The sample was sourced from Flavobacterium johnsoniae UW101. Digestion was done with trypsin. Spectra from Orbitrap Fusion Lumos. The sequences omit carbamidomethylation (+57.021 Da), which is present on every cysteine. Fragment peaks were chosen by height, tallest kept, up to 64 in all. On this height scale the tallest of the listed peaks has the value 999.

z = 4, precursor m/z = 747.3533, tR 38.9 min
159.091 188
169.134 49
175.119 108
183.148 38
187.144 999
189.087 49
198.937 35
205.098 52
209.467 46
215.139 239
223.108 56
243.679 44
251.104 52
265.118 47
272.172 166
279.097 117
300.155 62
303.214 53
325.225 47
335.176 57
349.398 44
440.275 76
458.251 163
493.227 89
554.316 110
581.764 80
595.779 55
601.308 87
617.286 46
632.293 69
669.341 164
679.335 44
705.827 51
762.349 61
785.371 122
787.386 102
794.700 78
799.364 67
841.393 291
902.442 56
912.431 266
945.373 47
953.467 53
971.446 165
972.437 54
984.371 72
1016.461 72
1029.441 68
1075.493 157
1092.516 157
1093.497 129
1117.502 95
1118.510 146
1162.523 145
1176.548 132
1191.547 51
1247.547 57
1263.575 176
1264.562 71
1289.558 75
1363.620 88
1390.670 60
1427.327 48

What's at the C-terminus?
R (arginine).

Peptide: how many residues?
Residues: 25.

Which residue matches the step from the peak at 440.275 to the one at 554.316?
Observed difference: 114.041. Matching residue: asparagine (N). Residue mass: 114.043.

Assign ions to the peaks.
- y1, 175.119
- y2, 303.214
- y3, 440.275
- y4, 554.316
- y5, 669.341
- y5 2+, 335.176
- y7, 841.393
- y8, 912.431
- y9, 1075.493
- y10, 1162.523
- y10 2+, 581.764
- y11, 1263.575
- y11 2+, 632.293
- y12 2+, 705.827
- b2, 215.139
- b4, 493.227
- b12, 1390.670
- b19-NH3 2+, 1093.497
- a2, 187.144
- internal TS, 189.087
- internal SY-CO, 223.108
- internal SY, 251.104
- internal YD, 279.097
- internal PVK, 325.225
- imm. W, 159.091

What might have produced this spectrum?
  TLYDIPVKDTEDWFTSYAGDN[Deamidated]NHKR	probable
  TLYDIPVKDTEDWFTSYAGDNN[Deamidated]HKR	outside chance
Same sequence; the site is what is uncertain.

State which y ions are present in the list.
y1, y2, y3, y4, y5, y7, y8, y9, y10, y11 and y12.

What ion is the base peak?
m/z 187.144 represents a2, namely the first 2 residues (TL), charge 1+, minus CO.

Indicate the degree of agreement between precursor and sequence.
That is an error of +2.0 ppm, since the calculated m/z is 747.3518.

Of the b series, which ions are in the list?
b2, b4 and b12.